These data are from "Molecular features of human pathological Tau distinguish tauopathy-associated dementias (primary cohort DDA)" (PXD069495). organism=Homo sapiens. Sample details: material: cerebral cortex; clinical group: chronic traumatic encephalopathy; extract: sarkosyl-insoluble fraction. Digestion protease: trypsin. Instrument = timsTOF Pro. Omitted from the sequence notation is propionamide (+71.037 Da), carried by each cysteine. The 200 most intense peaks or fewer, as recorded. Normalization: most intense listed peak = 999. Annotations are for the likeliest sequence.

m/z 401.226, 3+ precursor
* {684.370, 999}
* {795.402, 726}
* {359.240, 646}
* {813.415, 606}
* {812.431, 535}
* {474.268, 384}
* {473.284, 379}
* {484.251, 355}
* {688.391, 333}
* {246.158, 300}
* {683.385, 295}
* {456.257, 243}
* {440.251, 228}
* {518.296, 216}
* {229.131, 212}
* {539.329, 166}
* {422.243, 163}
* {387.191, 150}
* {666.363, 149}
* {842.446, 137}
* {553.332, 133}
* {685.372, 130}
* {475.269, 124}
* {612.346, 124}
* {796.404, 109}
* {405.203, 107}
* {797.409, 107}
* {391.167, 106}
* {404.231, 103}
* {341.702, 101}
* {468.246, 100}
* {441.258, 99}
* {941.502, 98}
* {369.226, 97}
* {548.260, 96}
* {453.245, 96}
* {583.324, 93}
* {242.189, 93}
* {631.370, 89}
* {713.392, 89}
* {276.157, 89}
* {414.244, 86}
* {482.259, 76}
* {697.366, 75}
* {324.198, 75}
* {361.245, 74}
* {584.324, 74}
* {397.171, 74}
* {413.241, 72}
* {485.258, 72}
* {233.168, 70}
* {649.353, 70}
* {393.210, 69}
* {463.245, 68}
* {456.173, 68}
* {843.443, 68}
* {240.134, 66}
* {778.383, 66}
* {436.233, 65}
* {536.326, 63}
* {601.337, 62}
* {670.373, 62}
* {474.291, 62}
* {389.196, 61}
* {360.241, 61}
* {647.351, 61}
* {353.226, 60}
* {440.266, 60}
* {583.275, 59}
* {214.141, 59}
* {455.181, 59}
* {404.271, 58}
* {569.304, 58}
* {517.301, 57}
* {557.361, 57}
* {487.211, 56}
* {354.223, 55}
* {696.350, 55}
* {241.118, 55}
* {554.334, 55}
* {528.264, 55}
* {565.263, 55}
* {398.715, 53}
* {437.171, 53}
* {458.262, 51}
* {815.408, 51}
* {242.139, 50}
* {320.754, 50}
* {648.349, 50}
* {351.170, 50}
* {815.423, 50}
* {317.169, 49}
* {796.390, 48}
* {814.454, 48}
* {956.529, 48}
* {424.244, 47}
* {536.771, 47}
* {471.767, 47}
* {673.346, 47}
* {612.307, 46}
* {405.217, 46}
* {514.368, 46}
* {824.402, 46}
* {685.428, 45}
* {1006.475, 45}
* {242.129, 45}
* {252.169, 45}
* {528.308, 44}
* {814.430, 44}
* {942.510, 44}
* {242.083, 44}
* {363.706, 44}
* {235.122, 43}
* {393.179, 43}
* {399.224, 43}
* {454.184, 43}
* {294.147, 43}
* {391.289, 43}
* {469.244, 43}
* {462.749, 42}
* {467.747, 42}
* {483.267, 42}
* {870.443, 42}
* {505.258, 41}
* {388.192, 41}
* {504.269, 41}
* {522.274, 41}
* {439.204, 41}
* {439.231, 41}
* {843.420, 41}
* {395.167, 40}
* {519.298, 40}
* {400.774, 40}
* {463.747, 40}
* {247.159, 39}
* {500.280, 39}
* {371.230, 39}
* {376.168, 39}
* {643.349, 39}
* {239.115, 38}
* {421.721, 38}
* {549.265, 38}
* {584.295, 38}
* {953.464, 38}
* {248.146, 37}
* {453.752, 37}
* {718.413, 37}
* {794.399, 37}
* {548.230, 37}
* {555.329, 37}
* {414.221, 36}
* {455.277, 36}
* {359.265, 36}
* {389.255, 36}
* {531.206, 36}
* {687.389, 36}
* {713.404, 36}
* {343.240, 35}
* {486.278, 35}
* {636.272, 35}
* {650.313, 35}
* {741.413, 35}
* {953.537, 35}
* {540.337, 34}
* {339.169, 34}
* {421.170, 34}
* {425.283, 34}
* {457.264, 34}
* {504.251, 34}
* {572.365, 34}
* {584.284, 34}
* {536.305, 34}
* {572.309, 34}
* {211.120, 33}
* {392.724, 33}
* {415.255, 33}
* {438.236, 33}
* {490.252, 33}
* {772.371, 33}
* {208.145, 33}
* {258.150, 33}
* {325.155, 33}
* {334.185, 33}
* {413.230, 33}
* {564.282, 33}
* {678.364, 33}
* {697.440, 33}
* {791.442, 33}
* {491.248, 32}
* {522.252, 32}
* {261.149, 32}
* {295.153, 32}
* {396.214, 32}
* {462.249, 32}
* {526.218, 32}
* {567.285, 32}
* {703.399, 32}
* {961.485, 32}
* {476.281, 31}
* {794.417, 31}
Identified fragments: -
Possible sequences: unknown
Precursor neutral mass: 1200.656 Da